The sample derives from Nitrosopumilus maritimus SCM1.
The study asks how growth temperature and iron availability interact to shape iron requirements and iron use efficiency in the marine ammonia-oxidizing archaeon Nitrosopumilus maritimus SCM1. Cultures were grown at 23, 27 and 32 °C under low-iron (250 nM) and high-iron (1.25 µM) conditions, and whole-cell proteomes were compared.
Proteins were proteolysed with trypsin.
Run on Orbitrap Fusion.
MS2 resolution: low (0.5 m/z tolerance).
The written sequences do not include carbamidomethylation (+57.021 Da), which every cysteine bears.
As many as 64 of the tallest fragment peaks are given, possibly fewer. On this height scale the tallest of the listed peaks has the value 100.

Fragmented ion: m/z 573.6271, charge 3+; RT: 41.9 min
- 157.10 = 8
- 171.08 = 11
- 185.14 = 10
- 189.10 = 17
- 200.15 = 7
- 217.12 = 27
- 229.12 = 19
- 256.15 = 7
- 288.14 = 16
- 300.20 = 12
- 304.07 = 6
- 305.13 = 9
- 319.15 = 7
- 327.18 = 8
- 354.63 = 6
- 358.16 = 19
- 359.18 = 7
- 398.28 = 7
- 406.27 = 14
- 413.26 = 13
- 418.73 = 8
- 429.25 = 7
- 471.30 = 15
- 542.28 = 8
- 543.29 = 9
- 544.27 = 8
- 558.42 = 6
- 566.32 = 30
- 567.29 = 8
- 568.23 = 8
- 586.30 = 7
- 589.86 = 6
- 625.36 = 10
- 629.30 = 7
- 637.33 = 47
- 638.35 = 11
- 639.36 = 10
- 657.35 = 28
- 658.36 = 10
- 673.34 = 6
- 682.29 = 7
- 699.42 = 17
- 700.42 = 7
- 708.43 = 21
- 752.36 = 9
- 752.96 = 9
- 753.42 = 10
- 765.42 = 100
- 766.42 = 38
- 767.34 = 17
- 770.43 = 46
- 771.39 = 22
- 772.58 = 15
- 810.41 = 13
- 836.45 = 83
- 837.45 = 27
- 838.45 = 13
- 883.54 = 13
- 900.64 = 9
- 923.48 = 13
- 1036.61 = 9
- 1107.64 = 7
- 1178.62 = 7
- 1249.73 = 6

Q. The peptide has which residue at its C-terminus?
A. The residue is lysine (K).

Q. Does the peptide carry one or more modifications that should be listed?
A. No, none.

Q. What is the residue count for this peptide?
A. Its length is 17 residues.

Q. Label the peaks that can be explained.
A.
- 305.13: y3 +GTK
- 406.27: y4 +T
- 566.32: y5 +C
- 637.33: y6 +A
- 319.15: y6 2+
- 708.43: y7 +A
- 354.63: y7 2+
- 765.42: y8 +G
- 836.45: y9 +A
- 418.73: y9 2+
- 229.12: b2 +LD
- 358.16: b3 +E
- 471.30: b4 +I
- 699.42: b6 +LD
- 770.43: b7 +A
- 883.54: b8 +I
- 542.28: b11 2+ +AGA
- 657.35: b13 2+ +AC
- 288.14: y3-NH3
- 752.36: b7-H2O
- 567.29: y5 M+1
- 638.35: y6 M+1
- 700.42: b6 M+1
- 766.42: y8 M+1
- 771.39: b7 M+1
- 837.45: y9 M+1

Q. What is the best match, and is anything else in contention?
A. LDEILDAIAGAACTGTK (prob. 99%)

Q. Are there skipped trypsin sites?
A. Count: 0.

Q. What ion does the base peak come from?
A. mz=765.42; ion=y8; description=the last 8 residues (GAACTGTK), charge 1+